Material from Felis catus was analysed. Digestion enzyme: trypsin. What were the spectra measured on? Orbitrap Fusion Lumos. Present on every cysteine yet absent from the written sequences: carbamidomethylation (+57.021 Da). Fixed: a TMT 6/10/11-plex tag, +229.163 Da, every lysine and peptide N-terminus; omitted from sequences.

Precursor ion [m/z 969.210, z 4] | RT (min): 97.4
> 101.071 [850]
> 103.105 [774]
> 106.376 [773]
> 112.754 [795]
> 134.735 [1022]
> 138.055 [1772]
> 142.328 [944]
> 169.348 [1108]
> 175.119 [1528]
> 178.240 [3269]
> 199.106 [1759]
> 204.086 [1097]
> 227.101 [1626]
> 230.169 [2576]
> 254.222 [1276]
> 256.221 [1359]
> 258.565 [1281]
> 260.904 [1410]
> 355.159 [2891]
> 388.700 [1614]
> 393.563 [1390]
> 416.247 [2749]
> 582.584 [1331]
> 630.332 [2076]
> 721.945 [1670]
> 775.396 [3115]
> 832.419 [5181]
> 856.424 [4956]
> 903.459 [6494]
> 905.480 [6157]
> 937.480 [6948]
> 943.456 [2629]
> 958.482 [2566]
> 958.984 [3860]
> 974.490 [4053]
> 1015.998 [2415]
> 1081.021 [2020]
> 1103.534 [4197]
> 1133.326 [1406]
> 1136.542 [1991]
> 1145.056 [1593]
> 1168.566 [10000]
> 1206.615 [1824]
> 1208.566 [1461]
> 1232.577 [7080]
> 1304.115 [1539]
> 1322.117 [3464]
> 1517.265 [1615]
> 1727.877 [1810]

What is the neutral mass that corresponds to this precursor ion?
It comes to 3872.811 Da, via (m/z − 1.00728) × 4.

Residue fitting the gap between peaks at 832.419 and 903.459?
A gap of 71.040 fits alanine (A), residue mass 71.037.

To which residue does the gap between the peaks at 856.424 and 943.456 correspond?
Here the gap is 87.032, a match for serine (S) with its residue mass of 87.032.

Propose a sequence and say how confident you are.
WLMDGAAEEPEQQEDSTSKDPQSPEGQAQAR
Chance of being right: 0.99

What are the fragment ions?
ion	m/z
Q immonium	101.07
y1	175.12
internal EP-CO	199.11
internal EP	227.10
whole tag	230.17
internal PEQ	355.16
b1	416.25
y6	630.33
b4	775.40
b5	832.42
y8	856.42
b6	903.46
y9	943.46
y16++	958.48
y16++ isotope	958.98
b7	974.49
y17++	1016.00
b8	1103.53
y11	1168.57
y20++	1208.57
b9	1232.58
y14	1727.88

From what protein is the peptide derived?
Paralemmin 3 (PALM3, A0ABI8ASW0), residues 65 to 95.

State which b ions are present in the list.
b1, b4, b5, b6, b7, b8 and b9.

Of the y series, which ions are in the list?
y1, y6, y8, y9, y11, y14, y16, y17 and y20.